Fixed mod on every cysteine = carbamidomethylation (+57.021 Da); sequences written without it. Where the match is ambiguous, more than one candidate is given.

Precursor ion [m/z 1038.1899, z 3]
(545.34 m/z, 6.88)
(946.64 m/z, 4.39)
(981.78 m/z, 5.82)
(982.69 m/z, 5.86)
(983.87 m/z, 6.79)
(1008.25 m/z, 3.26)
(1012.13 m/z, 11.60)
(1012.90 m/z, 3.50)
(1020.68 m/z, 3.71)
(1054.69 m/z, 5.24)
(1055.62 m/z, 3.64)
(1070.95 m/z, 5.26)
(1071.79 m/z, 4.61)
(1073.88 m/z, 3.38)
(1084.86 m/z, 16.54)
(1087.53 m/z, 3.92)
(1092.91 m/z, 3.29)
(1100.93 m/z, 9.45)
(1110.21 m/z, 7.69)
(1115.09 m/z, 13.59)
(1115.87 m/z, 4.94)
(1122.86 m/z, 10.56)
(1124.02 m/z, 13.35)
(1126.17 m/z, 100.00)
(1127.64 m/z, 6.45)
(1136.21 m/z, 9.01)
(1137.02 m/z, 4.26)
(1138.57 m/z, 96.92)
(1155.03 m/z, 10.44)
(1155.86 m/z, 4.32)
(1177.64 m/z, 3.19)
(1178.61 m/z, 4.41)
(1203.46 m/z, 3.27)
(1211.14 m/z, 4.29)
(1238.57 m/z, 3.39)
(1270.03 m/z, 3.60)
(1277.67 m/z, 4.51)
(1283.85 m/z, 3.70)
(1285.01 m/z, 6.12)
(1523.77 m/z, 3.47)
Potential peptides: {"SSVELAAQQGLASLSFPGISTGVFGYPWDK": "60%", "another sequence or form": "40%"}
Neutral mass: 3111.548 Da
Peak labels:
y_4	545.34
y_14	1523.77
b_11	1084.86
b_25^2	1203.46
b_26^2	1285.01
b_12-17	1138.57

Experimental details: The analysed material came from Chlamydomonas reinhardtii. Sample conditions: run type: fraction series; material: whole cells; fraction: 50. The protein sample was treated with trypsin for digestion. The data were collected using CID fragmentation. Fragments were measured at unit resolution, so match them within 0.5 m/z.